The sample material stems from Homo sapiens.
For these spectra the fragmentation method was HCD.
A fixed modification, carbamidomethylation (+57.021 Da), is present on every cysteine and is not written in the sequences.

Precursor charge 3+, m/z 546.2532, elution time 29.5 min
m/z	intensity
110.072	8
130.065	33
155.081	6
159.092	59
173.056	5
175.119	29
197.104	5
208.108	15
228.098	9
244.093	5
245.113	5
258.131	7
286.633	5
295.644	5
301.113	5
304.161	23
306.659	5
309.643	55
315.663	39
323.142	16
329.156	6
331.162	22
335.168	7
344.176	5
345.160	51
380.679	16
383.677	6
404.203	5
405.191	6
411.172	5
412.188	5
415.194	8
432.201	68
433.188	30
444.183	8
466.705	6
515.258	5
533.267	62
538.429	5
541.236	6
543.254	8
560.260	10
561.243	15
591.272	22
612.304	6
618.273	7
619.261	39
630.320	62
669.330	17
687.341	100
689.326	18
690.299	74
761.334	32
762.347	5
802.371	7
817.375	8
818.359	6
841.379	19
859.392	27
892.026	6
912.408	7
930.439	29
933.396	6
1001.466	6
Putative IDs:
* QPSHWAAGDGPTQER, probability 0.99
Chemical formula: C69H101N23O24
Calculated monoisotopic mass: 1635.7390 Da
Bond coverage: 8 of 14
Species: Homo sapiens
Order taken from the database: Q1-W5, T12-Q13
Matched peaks: 175.12 = y1, 304.16 = y2, 533.27 = y4, 630.32 = y5, 315.66 = y5++, 687.34 = y6, 344.18 = y6++, 802.37 = y7, 859.39 = y8, 1001.47 = y10, 415.19 = y3-NH3, 515.26 = y4-H2O, 258.13 = y4-H2O++, 612.30 = y5-H2O, 306.66 = y5-H2O++, 669.33 = y6-H2O, 335.17 = y6-H2O++, 841.38 = y8-H2O, 912.41 = y9-H2O, 208.11 = b2-H2O, 432.20 = b4-H2O, 433.19 = b4-NH3, 618.27 = b5-H2O, 619.26 = b5-NH3, 309.64 = b5-H2O++, 690.30 = b6-NH3, 345.16 = b6-H2O++, 761.33 = b7-NH3, 380.68 = b7-H2O++, 817.38 = b8-H2O, 818.36 = b8-NH3, 466.71 = b9-H2O++, 155.08 = internal GP, 173.06 = internal GD, 244.09 = internal AGD, 301.11 = internal AGDG, 110.07 = imm. H, 159.09 = imm. W